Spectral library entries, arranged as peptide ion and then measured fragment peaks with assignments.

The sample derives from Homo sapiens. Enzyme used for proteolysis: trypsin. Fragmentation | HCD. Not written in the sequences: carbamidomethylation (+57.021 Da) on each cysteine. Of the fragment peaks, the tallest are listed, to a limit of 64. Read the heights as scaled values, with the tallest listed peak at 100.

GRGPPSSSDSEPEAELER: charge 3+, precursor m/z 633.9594
102.055 : 17 "immonium E"
104.053 : 7
110.071 : 3
127.086 : 3 "int GP-CO"
129.102 : 26
133.060 : 8
136.075 : 7
147.112 : 6
155.081 : 4 "int GP"
157.060 : 3 "int SS-H2O"
175.071 : 3 "int SS"
175.119 : 18 "y1"
185.055 : 4 "int SD-H2O"
189.086 : 3 "int SE-CO"
199.071 : 10 "int SE-H2O"
199.107 : 13 "int EP-CO"
199.180 : 7
203.066 : 6 "int SD"
214.129 : 4 "b2"
217.081 : 8 "int SE"
227.102 : 16 "int EP"
227.175 : 4
234.144 : 3
242.076 : 5
272.087 : 6 "int SSD-H2O"
272.171 : 4
276.064 : 4
290.097 : 4 "int SSD"
304.161 : 5 "y2"
333.085 : 4
368.204 : 3 "b4"
412.188 : 5 "b9-H2O^2"
413.208 : 4 "y7-H2O^2"
417.245 : 9 "y3"
421.192 : 5 "b9^2"
422.213 : 81 "y7^2"
446.698 : 4
455.703 : 7 "b10-H2O^2"
464.708 : 8 "b10^2"
465.255 : 3 "b5"
511.218 : 3
520.224 : 7 "b11-H2O^2"
529.229 : 4 "b11^2"
546.287 : 9 "y4"
552.288 : 9 "b6"
577.289 : 3
617.324 : 31 "y5"
621.308 : 3 "b7-H2O"
639.319 : 8 "b7"
726.352 : 8 "b8"
734.338 : 13
746.365 : 15 "y6"
812.385 : 13
841.377 : 21 "b9"
843.419 : 100 "y7"
910.398 : 8 "b10-H2O"
928.409 : 10 "b10"
972.464 : 4 "y8"
1029.458 : 9 "a11"
1039.439 : 3 "b11-H2O"
1040.495 : 3
1041.493 : 3
1057.452 : 34 "b11"
1059.479 : 6
Confidence: 0.99

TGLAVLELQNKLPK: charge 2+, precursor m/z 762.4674
101.072 : 9 "immonium Q"
102.056 : 12 "immonium E"
104.054 : 9
110.072 : 18
120.082 : 28
129.103 : 23 "y1-H2O"
130.066 : 8
133.044 : 8
133.129 : 11
136.077 : 40
137.117 : 14
147.114 : 17 "y1"
159.077 : 12 "b2"
159.093 : 11
171.114 : 13 "int GL"
183.150 : 21 "int LP-CO"
185.129 : 10 "int LA"
185.166 : 8
187.145 : 19
201.125 : 13
211.146 : 16 "int LP"
215.140 : 12
226.156 : 9 "y2-H2O"
229.120 : 12
242.151 : 16 "int LQ"
244.167 : 81 "y2"
272.162 : 50 "b3"
312.194 : 9
325.190 : 8 "b4-H2O"
343.200 : 55 "b4"
357.252 : 10 "y3"
414.275 : 12 "a5"
424.260 : 8 "b5-H2O"
442.269 : 22 "b5"
484.289 : 11 "int LQNK"
555.355 : 9 "b6"
605.685 : 10
606.018 : 11
626.889 : 14 "y11^2"
638.372 : 8
640.333 : 7
647.347 : 9
656.345 : 100
684.383 : 13
689.338 : 17
696.881 : 13
726.420 : 14
727.450 : 14 "y6"
746.843 : 9
802.422 : 8
837.433 : 19
839.512 : 13
840.529 : 26 "y7"
859.495 : 12
908.024 : 13
956.554 : 21
969.581 : 33 "y8"
1000.500 : 13
1082.666 : 60 "y9"
1101.550 : 28
1181.734 : 21 "y10"
1252.773 : 13 "y11"
1280.766 : 24 "b12"
1311.680 : 27
Confidence: 0.99